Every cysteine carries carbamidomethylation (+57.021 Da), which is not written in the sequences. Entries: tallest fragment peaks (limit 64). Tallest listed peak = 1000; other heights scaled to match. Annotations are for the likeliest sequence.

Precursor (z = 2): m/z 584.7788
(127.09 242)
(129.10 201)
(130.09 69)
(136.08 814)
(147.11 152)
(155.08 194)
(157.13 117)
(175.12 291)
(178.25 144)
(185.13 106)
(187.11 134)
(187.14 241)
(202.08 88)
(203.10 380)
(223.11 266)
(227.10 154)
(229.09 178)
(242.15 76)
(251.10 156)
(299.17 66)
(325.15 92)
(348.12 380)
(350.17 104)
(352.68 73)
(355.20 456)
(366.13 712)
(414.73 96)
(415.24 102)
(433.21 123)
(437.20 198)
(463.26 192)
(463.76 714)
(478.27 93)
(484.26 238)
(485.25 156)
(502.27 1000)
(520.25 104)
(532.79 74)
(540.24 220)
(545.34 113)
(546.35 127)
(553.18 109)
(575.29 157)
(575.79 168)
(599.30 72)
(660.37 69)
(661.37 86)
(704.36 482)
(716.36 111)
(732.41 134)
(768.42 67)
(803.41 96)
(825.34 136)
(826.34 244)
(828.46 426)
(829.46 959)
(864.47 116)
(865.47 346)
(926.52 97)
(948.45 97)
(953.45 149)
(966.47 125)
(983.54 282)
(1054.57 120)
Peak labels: 203.10 y2 +PS, 350.17 y3 +F, 478.27 y4 +K, 704.36 y6 +PE, 352.68 y6++, 251.10 b2 +YS, 366.13 b3 +D, 348.12 b3-H2O, 948.45 b8-H2O, 223.11 a2, 355.20 PEK internal, 502.27 PEKF internal, 136.08 immonium Y
Plausible peptides:
* YSDVPEKFPS | 99%
Mods: none
Formula: C54H77N11O18
Intensity explained: 36%
Bond coverage: 6 of 9

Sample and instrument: Sample source (organism): Moorella thermoacetica ATCC 39073. Conditions of this sample: strain: ATCC 39073. The peptides result from digestion with trypsin. Spectra from Orbitrap Fusion Lumos, fragmentation method HCD.